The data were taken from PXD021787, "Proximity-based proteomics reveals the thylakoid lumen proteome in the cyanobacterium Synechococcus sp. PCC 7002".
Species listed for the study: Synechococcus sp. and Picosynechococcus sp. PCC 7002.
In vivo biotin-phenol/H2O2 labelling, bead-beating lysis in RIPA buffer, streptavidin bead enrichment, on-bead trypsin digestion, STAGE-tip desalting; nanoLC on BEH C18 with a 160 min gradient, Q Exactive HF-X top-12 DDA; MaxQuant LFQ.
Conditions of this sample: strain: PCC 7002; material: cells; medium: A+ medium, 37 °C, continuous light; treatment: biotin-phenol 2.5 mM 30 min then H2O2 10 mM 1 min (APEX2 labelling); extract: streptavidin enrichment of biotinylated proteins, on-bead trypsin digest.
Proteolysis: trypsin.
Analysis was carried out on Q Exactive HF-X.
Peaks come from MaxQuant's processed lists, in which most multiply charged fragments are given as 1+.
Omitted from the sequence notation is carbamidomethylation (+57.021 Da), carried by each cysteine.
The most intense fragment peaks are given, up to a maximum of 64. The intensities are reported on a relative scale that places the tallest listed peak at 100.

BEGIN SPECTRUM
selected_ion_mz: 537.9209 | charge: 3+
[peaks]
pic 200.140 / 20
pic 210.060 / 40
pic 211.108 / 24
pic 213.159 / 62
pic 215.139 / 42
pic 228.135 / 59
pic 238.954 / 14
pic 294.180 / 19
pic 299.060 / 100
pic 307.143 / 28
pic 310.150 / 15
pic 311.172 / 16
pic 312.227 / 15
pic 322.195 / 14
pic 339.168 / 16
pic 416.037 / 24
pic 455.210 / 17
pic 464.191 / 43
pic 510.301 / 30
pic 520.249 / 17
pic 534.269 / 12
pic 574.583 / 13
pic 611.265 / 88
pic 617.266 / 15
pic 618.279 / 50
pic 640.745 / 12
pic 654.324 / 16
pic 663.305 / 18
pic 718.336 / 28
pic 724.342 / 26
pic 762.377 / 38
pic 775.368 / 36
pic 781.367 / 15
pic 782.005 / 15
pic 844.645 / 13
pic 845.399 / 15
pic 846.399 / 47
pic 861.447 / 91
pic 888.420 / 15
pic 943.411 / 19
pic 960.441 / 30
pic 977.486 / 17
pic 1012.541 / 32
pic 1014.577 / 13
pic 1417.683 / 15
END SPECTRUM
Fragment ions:
m/z 611.27: y4
m/z 464.19: y3
m/z 215.14: b2
m/z 724.34: y5
m/z 781.37: y6
m/z 888.42: b8
Shortlist:
1. TLKPEM[Oxidation]DGLFCER (confidence 90%)
Error: -1.5 ppm | Observed mass: 1610.741 Da | Order taken from the database: T1-L2, K3-D7, C11-R13